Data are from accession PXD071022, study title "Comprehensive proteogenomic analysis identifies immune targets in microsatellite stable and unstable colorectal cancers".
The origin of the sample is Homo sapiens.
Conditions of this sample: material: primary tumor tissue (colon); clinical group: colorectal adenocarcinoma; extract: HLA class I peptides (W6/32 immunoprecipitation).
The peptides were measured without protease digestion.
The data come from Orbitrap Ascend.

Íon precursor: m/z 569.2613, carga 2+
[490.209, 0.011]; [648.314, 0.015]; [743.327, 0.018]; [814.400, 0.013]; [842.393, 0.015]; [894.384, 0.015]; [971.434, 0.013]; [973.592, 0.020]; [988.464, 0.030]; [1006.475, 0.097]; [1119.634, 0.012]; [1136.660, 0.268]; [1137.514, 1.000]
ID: SRMDRNVEM
P(correct): 90%
Could also be: nothing close
Chemical formula: C43H76N16O16S2; Theoretical neutral mass: 1136.5067 Da; Error: +1.2 ppm; Intensity explained: 73%; Backbone bonds with an ion: 3 of 8; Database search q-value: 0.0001
Fragment ions: 490.21 b4; 648.31 y5; 743.33 b6-NH3; 842.39 b7-NH3; 894.38 y7; 971.43 b8-NH3; 988.46 b8; 1137.51 parent